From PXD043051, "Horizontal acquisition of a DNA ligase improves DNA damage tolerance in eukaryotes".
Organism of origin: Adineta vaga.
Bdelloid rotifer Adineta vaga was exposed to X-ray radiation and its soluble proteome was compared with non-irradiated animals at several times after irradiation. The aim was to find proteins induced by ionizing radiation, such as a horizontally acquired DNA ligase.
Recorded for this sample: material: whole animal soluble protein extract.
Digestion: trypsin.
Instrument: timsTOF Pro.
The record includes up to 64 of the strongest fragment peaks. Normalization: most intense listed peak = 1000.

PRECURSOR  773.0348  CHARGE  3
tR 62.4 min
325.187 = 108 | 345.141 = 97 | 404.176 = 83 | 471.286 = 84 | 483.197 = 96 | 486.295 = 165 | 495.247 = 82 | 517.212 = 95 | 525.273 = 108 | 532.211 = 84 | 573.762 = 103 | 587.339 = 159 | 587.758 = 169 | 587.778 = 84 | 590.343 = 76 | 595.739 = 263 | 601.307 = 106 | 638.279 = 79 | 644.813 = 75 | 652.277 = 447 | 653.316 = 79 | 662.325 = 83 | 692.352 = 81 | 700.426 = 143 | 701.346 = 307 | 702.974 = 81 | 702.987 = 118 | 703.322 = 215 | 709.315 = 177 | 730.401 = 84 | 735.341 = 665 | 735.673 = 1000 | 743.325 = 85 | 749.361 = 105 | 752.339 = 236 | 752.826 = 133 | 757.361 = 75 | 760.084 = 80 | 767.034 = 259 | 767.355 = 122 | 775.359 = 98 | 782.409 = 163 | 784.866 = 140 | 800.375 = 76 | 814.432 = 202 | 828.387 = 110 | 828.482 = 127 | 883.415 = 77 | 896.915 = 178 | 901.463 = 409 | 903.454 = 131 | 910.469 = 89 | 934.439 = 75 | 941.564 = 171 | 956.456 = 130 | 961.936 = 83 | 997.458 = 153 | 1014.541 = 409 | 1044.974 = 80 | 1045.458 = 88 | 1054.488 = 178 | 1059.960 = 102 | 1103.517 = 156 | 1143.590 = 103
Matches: {"LPNAEHSC[Carbamidomethyl]AGHEISLFFTMR": "tentative, 45%", "LPNAEHSC[Carbamidomethyl]AGHEISIFFTMR": "tentative, 45%"}
Neutral mass: 2316.083 Da
Assignments (first sequence):
y5: 701.346
y6: 814.432
y7: 901.463
y8: 1014.541
y9: 1143.590
y13^2+: 784.866
y14^2+: 828.387
y15^2+: 896.915
y18^3+: 702.987
y19^3+: 735.341
b3: 325.187
b5: 525.273
b6: 662.325
b7: 749.361
b11^2+: 587.758
b12^2+: 652.277
b14^2+: 752.339
y18-H2O^2+: 1044.974
y18-NH3^2+: 1045.458
b14-H2O^2+: 743.325
b15-NH3^2+: 800.375
b18-H2O^2+: 997.458
p-H2O^3+: 767.034
p-NH3^3+: 767.355
y18^3+ isotope: 703.322
y19^3+ isotope: 735.673